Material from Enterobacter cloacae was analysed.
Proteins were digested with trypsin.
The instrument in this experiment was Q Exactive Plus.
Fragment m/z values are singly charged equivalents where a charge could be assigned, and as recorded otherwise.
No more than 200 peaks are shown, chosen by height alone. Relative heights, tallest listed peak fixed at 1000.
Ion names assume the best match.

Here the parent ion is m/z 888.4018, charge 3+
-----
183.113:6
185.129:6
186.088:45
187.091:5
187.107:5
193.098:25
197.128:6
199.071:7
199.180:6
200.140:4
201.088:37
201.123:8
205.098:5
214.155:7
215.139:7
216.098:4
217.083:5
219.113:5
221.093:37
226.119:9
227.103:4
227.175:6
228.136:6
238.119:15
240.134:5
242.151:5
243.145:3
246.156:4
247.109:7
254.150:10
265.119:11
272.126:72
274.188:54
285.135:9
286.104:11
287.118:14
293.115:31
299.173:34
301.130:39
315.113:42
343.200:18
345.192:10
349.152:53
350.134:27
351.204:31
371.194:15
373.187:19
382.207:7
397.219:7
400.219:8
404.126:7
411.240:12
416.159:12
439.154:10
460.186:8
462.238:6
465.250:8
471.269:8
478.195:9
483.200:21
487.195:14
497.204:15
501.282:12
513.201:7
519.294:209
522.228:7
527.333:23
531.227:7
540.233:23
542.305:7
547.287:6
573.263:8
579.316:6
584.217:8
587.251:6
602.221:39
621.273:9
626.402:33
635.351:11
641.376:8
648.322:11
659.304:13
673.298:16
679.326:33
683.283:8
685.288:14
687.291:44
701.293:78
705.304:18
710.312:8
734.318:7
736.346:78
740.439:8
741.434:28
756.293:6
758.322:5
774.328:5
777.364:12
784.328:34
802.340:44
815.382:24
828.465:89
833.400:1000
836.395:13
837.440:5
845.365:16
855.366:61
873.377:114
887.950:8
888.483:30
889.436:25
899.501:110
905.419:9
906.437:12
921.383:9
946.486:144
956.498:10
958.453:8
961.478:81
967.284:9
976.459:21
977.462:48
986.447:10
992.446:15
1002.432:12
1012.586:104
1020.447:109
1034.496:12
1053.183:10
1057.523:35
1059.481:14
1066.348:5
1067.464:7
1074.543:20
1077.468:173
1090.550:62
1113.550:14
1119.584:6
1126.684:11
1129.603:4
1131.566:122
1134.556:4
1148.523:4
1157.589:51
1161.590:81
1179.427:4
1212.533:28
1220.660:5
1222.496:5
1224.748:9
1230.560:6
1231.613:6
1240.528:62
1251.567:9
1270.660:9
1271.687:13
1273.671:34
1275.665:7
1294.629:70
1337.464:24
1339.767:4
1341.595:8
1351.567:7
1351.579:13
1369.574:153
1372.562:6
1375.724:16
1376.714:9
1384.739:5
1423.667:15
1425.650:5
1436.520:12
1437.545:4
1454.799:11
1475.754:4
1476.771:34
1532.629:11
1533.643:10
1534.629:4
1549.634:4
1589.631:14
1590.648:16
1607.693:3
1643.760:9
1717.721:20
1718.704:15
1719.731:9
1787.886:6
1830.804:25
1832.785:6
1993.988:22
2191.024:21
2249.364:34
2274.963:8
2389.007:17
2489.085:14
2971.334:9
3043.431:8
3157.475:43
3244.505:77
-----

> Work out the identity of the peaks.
[(183.11, "internal VT-H2O"), (186.09, "internal GQ"), (187.09, "internal GQ iso1"), (193.10, "internal GY-CO"), (201.12, "internal VT"), (205.10, "internal FG"), (214.16, "internal QL-CO"), (219.11, "internal AF"), (221.09, "internal GY"), (226.12, "internal PAG"), (242.15, "internal QL"), (265.12, "internal YE-CO"), (293.12, "internal YE"), (299.17, "internal GQL"), (301.13, "b2"), (315.11, "internal PGC[+57.0215]"), (349.15, "internal YGQ"), (350.13, "internal GYE"), (351.20, "y3"), (373.19, "internal PAGF"), (416.16, "b3"), (462.24, "internal YGQL"), (478.20, "internal EYGQ"), (483.20, "internal PGC[+57.0215]PA"), (487.20, "b4"), (497.20, "internal FGYE"), (513.20, "internal GYEY"), (519.29, "y5"), (584.22, "b5-H2O"), (602.22, "b5"), (673.30, "a6"), (679.33, "y6"), (683.28, "b6-H2O"), (685.29, "b12++"), (701.29, "b6"), (736.35, "y7"), (784.33, "b7-H2O"), (802.34, "b7"), (833.40, "y8"), (855.37, "b8-H2O"), (873.38, "b8"), (946.49, "y9"), (992.45, "a9"), (1002.43, "b9-H2O"), (1020.45, "b9"), (1057.52, "y10-NH3"), (1074.54, "y10"), (1077.47, "b10"), (1131.57, "y11"), (1212.53, "a11"), (1240.53, "b11"), (1294.63, "y12"), (1351.57, "b12-H2O"), (1369.57, "b12"), (1423.67, "y13"), (1532.63, "b13"), (1533.64, "b13 iso1"), (1643.76, "y15"), (1717.72, "b15"), (1830.80, "b16")]

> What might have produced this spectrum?
YHDADVTAFGYEYGQLPGC[+57.0215]PAGFK
How sure: near certain, 99%

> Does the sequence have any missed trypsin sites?
No missed cleavages.